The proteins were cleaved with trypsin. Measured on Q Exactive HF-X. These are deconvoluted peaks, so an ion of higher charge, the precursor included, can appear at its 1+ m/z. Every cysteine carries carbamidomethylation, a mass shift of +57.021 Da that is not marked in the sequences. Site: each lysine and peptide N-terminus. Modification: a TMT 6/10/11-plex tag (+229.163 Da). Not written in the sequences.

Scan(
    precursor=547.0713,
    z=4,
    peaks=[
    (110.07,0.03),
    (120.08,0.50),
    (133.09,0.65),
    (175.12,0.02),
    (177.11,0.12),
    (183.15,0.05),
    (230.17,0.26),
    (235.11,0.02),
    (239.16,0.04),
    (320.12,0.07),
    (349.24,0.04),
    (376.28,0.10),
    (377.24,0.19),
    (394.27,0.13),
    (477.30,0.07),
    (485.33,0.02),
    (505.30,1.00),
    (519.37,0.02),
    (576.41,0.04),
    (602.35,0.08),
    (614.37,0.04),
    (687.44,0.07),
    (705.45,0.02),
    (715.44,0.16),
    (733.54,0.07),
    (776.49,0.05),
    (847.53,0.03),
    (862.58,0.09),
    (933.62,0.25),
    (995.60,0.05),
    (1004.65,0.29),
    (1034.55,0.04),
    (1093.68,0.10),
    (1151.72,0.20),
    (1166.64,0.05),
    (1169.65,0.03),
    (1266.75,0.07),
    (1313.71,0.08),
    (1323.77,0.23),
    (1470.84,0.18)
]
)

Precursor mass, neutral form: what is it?
Subtract 1.00728 from the m/z and multiply the result by 4: 2184.256 Da.

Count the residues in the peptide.
Number of residues: 13.

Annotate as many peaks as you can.
  120.08 imm. F
  230.17 cleaved tag
  320.12 internal FGD
  349.24 a1
  376.28 y1
  377.24 b1
  477.30 a2
  505.30 b2
  602.35 b3
  687.44 a4
  715.44 b4
  733.54 y2
  862.58 y3
  933.62 y4
  1004.65 y5
  1034.55 b7
  1151.72 y6
  1266.75 y7
  1323.77 y8
  1470.84 y9

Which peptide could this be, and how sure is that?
{"FQPLFGDFAAEKK": "high"}